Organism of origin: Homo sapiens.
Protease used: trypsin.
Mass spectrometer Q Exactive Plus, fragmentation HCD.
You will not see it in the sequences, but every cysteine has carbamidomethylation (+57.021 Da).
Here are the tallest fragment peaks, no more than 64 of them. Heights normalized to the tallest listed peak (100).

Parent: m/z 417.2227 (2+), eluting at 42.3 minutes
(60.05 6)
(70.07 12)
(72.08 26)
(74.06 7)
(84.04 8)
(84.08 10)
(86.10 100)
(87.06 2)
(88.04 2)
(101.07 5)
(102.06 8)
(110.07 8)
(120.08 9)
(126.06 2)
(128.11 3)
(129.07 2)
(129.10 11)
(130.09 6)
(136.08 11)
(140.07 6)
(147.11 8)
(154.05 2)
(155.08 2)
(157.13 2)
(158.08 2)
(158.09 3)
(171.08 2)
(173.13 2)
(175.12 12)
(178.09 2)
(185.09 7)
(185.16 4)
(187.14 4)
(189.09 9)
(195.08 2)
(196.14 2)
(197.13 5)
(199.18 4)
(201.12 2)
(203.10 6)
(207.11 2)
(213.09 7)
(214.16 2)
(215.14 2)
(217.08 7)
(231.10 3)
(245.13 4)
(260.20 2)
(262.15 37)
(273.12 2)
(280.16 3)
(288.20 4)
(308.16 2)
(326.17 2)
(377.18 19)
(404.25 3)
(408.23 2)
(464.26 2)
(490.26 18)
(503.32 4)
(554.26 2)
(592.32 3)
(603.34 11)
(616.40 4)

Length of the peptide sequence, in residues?
7 amino acid residues.

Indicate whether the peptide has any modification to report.
The answer is no.

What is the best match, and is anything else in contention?
ETLLDSR [99%]

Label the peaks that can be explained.
Imm-L/I	86.10
y_2	262.15
y_3	377.18
y_4	490.26
y_1	175.12
y_5	603.34
a_1	102.06
Imm-E-H2O	84.04
b_2-H2O	213.09
Imm-T	74.06
Imm-S	60.05
a_2	203.10
int TL-H2O	197.13
int TL-CO	187.14
y_1-NH3	158.09
b_2	231.10
b_3-H2O	326.17
int TL	215.14
Imm-D	88.04

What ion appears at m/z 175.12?
The peak at m/z 175.12 comes from y_1, that is, the last residue (R), charge 1+.